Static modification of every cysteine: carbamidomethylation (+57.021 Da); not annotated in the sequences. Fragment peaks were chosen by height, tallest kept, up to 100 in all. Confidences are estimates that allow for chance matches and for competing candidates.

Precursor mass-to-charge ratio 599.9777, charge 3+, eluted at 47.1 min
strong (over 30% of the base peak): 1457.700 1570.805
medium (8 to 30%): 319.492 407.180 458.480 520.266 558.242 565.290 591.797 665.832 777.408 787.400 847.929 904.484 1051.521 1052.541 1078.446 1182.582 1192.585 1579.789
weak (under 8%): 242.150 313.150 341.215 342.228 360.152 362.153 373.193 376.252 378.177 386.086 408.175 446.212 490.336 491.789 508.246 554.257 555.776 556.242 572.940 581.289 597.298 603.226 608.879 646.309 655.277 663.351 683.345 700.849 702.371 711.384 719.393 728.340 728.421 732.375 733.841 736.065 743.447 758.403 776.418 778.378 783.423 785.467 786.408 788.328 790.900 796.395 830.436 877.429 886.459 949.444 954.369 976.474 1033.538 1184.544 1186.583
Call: NILGAFMFQGDDITKK
How sure: confident, 99%
Could also be: nothing close
PTMs: none
Chemical formula: C81H128N20O24S
Monoisotopic mass: 1796.9131 Da
Bond coverage: 9 of 15
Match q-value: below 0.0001
Neutral mass: 1796.911 Da
Stretches of unproven order: N1-I2, A5-F6, D11-I13, T14-K16
Marked peaks: y_13 (1457.700); y_14 (1570.805); y_9 (1051.521); y_10 (1182.582); y_10 2+ (591.797); y_8 (904.484); y_8-H2O (886.459); y_12 2+ (700.849); y_7-H2O (758.403); b_3 (341.215); y_3 (376.252); y_6 (719.393); y_9-H2O (1033.538); y_7 (776.418); b_8-NH3 (877.429); y_6-NH3 (702.371); int LGA (242.150)

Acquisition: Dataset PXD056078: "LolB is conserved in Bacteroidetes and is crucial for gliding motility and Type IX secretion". Material from Flavobacterium johnsoniae was analysed. Protease: trypsin. Mass spectrometer: timsTOF Pro.